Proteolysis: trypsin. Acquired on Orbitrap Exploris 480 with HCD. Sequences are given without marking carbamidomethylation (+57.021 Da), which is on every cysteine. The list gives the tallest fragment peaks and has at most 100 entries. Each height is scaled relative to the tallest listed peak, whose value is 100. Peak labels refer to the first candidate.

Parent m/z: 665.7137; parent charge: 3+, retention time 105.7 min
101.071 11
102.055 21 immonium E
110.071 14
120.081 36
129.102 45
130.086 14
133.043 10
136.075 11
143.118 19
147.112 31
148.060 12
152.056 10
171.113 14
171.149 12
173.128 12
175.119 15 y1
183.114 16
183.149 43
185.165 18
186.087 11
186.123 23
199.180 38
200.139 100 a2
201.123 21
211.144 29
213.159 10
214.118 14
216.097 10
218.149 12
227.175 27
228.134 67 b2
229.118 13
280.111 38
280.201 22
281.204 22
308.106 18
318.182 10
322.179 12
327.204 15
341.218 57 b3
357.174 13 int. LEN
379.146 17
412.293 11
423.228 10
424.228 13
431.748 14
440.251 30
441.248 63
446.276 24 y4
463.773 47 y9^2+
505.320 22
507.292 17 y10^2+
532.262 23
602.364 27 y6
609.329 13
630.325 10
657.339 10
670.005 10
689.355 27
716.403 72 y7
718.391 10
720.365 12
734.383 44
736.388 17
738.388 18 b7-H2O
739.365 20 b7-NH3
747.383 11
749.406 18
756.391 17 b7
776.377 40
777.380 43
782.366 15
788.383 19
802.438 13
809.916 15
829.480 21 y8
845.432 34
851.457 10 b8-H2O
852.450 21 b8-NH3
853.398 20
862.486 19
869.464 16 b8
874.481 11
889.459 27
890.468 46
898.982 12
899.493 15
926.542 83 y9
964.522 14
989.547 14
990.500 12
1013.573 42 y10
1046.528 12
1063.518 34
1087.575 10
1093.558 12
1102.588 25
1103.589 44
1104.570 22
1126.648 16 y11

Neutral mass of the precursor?
It comes to 1994.119 Da, via (m/z − 1.00728) × 3.

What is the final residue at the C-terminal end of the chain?
Arginine, written R.

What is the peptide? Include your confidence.
* NLLENTALLSPINGVVTAR (0.99)

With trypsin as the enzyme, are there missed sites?
None were missed.

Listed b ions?
b2, b3, b7 and b8.

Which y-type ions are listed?
y1, y4, y6, y7, y8, y9, y10 and y11.